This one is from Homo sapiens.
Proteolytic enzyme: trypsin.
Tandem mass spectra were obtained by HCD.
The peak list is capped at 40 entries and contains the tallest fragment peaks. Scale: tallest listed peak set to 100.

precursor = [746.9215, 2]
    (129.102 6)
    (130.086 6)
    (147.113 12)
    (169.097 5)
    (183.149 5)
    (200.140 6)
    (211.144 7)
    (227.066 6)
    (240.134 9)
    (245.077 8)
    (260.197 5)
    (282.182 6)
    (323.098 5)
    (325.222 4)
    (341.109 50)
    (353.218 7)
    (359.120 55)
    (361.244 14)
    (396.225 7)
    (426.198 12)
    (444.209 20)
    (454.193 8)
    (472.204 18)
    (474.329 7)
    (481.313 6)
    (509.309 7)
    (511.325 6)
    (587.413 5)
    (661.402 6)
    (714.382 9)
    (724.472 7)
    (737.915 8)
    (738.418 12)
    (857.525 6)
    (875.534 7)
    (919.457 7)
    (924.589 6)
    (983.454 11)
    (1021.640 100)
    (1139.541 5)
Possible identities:
1. EN(deam)NLPSLHLITIK (high)
Modifications: deamidation on N2
Molecular formula: C67H113N17O21
Calculated monoisotopic mass: 1491.8297 Da
Error: -0.8 ppm
Cleavages seen: 10 of 12
Source protein: Protocadherin-12 (PCDH12, Q9NPG4)
Location: 471-483
Taxon: Homo sapiens
Neutral mass: 1491.828 Da
Stretches of unproven order: E1-N2, S6-L7
Ions assigned:
129.10 y1-H2O
130.09 y1-NH3
147.11 y1
183.15 int. LP-CO
211.14 int. LP
227.07 b2-H2O
245.08 b2
260.20 y2
341.11 b3-H2O
359.12 b3
361.24 y3
444.21 a4
454.19 b4-H2O
472.20 b4
474.33 y4
511.33 y9^2
587.41 y5
661.40 int. PSLHLI
724.47 y6
737.92 precursor-H2O^2
738.42 precursor-H2O^2 M+1
924.59 y8
1021.64 y9